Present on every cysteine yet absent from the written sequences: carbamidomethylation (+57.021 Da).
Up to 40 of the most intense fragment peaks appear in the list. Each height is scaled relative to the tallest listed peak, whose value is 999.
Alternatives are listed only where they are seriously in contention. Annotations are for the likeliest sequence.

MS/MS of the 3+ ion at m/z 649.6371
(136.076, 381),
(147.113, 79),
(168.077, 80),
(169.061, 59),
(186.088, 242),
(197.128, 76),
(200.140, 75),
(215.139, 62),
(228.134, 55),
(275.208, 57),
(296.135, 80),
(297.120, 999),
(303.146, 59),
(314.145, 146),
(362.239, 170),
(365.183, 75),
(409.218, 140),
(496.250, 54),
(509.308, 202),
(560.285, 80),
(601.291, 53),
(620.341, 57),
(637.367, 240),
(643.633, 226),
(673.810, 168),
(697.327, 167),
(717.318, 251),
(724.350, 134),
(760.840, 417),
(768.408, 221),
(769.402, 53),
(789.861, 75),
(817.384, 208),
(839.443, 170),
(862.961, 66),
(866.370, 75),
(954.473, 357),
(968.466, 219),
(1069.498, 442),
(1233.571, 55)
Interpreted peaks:
m/z 297.12: b3-NH3
m/z 1069.50: y9
m/z 760.84: y13(2+)
m/z 136.08: imm(Y)
m/z 954.47: y8
m/z 717.32: y12(2+)
m/z 186.09: b2
m/z 637.37: y5
m/z 643.63: p-H2O(3+)
m/z 768.41: y6
m/z 817.38: y14(2+)
m/z 509.31: y4
m/z 362.24: y3
m/z 839.44: y7
m/z 673.81: y11(2+)
m/z 697.33: b7-H2O
m/z 314.15: b3
m/z 409.22: b4-H2O
m/z 296.14: b3-H2O
m/z 168.08: b2-H2O
m/z 147.11: y1
m/z 169.06: b2-NH3
m/z 275.21: y2
m/z 620.34: y5-NH3
m/z 496.25: b5-H2O
m/z 601.29: b6
Possible peptides: {"QGQISSNYDDAMQFSKK": "99%"}
Mods: none
Formula: C82H127N23O30S
Theoretical neutral mass: 1945.8840 Da
Share of listed intensity explained: 83%
Bond coverage: 14 of 16
Protein: Zinc finger protein 281 (ZNF281, Q9Y2X9)
Order not fixed by the main ion series: Q1-G2, N7-Y8

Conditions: Sample organism: Homo sapiens. Conditions of this sample: treatment: SP1 motif DNA; method: label-free; reduction/alkylation: TCEP and MMTS. The proteins had been digested by trypsin. Frag. method: HCD.